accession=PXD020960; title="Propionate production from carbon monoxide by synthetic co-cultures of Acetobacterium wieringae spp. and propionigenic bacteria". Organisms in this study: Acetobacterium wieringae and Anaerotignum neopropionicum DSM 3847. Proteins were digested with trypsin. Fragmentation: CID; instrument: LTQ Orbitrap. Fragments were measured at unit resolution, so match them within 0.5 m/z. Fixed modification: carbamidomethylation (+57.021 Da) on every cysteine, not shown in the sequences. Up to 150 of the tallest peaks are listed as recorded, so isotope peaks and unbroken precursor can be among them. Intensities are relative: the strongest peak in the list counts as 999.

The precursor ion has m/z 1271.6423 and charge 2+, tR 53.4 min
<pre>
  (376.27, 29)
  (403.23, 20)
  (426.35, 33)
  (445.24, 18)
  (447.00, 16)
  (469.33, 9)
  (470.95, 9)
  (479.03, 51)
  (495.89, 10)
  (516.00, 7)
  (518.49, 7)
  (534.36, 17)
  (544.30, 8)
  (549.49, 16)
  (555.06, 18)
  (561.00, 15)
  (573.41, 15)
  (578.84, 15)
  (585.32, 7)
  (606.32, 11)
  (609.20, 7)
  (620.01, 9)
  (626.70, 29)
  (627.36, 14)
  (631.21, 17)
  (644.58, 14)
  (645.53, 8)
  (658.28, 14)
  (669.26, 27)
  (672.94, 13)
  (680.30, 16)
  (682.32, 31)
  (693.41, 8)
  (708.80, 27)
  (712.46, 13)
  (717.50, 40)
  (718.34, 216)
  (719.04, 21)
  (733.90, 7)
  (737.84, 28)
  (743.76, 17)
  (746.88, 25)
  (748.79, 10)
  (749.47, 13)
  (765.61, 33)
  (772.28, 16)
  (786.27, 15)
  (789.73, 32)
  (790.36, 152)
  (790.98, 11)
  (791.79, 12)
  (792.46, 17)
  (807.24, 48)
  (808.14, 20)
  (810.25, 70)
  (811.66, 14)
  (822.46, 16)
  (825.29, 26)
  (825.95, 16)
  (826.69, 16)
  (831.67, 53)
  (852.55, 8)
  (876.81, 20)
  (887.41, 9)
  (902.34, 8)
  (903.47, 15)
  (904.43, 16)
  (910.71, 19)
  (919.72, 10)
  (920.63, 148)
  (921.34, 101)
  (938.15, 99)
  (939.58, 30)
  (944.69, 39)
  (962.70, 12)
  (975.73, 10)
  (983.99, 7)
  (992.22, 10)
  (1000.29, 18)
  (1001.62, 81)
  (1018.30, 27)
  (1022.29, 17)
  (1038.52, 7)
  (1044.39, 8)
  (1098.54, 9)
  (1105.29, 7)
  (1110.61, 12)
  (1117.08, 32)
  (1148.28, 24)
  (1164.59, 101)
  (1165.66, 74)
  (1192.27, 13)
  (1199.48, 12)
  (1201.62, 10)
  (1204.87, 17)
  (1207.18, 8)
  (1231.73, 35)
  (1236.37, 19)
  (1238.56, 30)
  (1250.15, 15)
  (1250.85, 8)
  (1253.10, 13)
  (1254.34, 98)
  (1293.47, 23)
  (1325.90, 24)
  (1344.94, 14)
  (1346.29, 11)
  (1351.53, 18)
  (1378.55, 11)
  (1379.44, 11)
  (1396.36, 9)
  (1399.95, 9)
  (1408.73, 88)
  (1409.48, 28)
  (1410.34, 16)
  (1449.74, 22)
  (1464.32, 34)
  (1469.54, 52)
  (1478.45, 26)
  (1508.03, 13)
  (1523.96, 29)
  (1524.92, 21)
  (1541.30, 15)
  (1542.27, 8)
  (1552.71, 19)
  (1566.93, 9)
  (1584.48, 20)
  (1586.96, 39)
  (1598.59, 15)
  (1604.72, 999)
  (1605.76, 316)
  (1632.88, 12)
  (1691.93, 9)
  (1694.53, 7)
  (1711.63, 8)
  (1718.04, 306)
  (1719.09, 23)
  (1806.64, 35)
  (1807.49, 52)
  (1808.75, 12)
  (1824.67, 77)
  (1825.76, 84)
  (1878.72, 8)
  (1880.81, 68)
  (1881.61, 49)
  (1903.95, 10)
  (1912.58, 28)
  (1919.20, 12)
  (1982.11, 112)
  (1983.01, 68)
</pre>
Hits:
1) QGFEVTYLPVDEYGLISLDDLR, 0.99
Molecular formula: C116H176N26O38
Precursor mass error: +2.4 ppm
Intensity explained: 55%
Cleavages seen: 11 of 21
Source protein: Cysteine desulfurase IscS (iscS_2, A0A1F2PHD2)
Position in protein: 113-134
Observed mass: 2541.270 Da
Residues whose order the peaks leave open: Q1-V5, P9-V10, S17-D19, D20-R22
Fragment annotation: y3 (403.23) | y6 (718.34) | b7-H2O (807.24) | b7-H2O M+1 (808.14) | b7 (825.29) | b8-H2O (920.63) | b8-NH3 (921.34) | b8 (938.15) | y8 (944.69) | y9 (1001.62) | b9-NH3 (1018.30) | y10 (1164.59) | y10 M+1 (1165.66) | b11-H2O (1231.73) | y11 (1293.47) | y12 (1408.73) | y14-H2O (1586.96) | y14 (1604.72) | y14 M+1 (1605.76) | y15 (1718.04) | y15 M+1 (1719.09) | y16 (1880.81) | y16 M+1 (1881.61) | y17 (1982.11) | y17 M+1 (1983.01)